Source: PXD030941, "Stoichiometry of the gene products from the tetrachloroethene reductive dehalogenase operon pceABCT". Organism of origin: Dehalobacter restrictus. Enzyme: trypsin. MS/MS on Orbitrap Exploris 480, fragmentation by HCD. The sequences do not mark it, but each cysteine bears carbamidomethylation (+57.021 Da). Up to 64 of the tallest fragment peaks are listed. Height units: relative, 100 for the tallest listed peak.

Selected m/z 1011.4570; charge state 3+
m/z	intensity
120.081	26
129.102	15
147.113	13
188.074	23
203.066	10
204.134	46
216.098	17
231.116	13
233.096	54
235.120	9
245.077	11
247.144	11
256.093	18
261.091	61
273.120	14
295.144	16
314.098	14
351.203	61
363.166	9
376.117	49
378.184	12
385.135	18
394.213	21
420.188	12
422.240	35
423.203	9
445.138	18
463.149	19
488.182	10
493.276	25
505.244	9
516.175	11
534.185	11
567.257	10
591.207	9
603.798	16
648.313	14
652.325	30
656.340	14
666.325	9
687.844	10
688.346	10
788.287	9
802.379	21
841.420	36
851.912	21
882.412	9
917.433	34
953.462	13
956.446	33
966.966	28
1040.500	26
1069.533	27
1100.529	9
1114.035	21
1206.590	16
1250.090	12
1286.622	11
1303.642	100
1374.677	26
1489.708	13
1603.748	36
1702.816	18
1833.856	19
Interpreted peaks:
120.081  immonium F
129.102  y1-H2O
147.113  y1
203.066  DS internal
204.134  y2
216.098  SQ internal
231.116  VM internal
233.096  a2
235.120  PH internal
245.077  ED internal
247.144  y5(2+)
261.091  b2
273.120  GSQ internal
295.144  FF internal
351.203  y3
363.166  SQF internal
376.117  b3
378.184  FVM internal
394.213  FFV internal
420.188  GSQF internal
422.240  y4
423.203  QFF internal
445.138  b4-H2O
463.149  b4
493.276  y5
516.175  b5-H2O
534.185  b5
591.207  b6
603.798  y11(2+)
648.313  PHLDGQ internal
652.325  y12(2+)
656.340  y6
687.844  y13(2+)
688.346  y13(2+) M+1
788.287  b8-H2O
802.379  y15(2+)
841.420  y8
851.912  y16(2+)
917.433  y17(2+)
956.446  y9
966.966  y18(2+)
1040.500  y19(2+)
1069.533  y10
1114.035  y20(2+)
1206.590  y11
1250.090  y23(2+)
1286.622  y12-NH3
1303.642  y12
1374.677  y13
1489.708  y14
1603.748  y15
1702.816  y16
1833.856  y17
Possible sequences:
  MEDSAGSQFFVMVNDAPHLDGQYAAFGK, 99%
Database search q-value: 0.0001 | Protein's organism: Dehalobacter restrictus | Order not fixed by the main ion series: M1-E2, S7-Q8, G21-Q22